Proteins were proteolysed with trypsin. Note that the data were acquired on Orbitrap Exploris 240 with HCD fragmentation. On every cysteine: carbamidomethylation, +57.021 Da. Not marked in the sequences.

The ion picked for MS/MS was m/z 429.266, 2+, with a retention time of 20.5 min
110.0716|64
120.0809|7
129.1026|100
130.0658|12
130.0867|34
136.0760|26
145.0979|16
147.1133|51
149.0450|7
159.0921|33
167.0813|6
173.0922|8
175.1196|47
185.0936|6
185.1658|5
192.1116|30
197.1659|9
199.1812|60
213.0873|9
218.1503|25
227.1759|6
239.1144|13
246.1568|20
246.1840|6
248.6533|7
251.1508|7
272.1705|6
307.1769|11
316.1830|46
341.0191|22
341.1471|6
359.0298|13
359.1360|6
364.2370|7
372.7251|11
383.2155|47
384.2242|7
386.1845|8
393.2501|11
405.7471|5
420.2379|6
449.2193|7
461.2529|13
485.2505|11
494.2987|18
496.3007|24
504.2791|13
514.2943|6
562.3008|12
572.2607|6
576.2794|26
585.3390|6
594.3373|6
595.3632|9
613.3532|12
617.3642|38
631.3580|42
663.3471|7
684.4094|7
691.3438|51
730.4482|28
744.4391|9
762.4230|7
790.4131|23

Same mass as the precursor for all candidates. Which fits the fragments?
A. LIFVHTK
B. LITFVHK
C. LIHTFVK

C
Matched b and y ion counts: 6 for A, 6 for B and 10 for C.

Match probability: 0.99
Peak annotations: 147.1133 (y1); 246.1840 (y2); 393.2501 (y3); 494.2987 (y4); 631.3580 (y5); 316.1830 (y5++); 744.4391 (y6); 372.7251 (y6++); 227.1759 (b2); 364.2370 (b3); 129.1026 (y1-H2O); 130.0867 (y1-NH3); 613.3532 (y5-H2O); 307.1769 (y5-H2O++); 594.3373 (b5-H2O); 199.1812 (a2); 386.1845 (internal HTF); 485.2505 (internal HTFV); 110.0716 (immonium H); 120.0809 (immonium F)